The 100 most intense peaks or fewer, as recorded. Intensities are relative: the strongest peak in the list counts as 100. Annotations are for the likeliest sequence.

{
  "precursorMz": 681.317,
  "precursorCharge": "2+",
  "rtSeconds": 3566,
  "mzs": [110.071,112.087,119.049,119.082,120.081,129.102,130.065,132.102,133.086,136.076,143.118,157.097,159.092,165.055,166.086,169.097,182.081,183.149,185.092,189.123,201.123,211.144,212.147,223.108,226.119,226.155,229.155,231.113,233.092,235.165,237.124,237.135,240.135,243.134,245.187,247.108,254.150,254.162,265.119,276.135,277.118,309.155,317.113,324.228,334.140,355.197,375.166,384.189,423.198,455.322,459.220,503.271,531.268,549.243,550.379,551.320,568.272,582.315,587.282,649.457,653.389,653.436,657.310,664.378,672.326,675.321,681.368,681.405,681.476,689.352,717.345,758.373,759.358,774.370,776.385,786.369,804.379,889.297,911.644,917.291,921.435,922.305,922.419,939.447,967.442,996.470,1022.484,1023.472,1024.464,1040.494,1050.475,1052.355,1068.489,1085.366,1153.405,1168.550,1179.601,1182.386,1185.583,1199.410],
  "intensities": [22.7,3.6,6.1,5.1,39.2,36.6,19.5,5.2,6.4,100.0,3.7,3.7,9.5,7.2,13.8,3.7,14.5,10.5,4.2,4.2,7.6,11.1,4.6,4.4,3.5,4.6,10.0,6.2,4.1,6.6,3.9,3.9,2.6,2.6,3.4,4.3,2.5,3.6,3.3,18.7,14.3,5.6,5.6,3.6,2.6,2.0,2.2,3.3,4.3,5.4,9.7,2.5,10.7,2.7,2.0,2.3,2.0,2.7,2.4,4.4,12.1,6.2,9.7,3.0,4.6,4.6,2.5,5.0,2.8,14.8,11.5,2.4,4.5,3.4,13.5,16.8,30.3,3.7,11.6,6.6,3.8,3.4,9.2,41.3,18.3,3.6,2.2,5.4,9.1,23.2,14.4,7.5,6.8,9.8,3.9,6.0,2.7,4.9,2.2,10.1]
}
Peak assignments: 166.086 [y1 +F], 254.162 [b2 +RP], 531.268 [b4 +YN], 717.345 [b5 +W], 804.379 [b6 +S], 967.442 [b7 +Y], 1068.489 [b8 +T], 276.135 [y2-H2O], 277.118 [y2-NH3], 237.135 [b2-NH3], 786.369 [b6-H2O], 1050.475 [b8-H2O], 503.271 [a4], 689.352 [a5], 776.385 [a6], 939.447 [a7], 1040.494 [a8], 375.166 [internal-PYN], 112.087 [imm R-NH3], 120.081 [imm F], 136.076 [imm Y], 159.092 [imm W]
Rank 1: RPYNWSYTQF, probability 99%
Modifications: none
Molecular formula: C65H84N16O17
Intensity explained: 47%
Bonds covered: 7 of 9
Source protein: F-box/WD repeat-containing protein 5 (FBXW5, Q969U6)
Protein positions: 134-143
Neutral mass: 1360.619 Da
Order not fixed by the main ion series: R1-P2, Y3-N4

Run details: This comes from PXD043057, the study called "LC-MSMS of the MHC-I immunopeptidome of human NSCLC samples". The material is from Homo sapiens. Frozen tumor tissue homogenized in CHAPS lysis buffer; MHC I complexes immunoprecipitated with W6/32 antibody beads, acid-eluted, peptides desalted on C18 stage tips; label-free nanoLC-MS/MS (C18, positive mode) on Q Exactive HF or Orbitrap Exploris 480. The sample: material: lung tumor tissue; clinical group: non-small cell lung carcinoma; extract: MHC class I immunoprecipitation (W6/32), eluted peptides. Which protease was used? None; the peptides were measured undigested.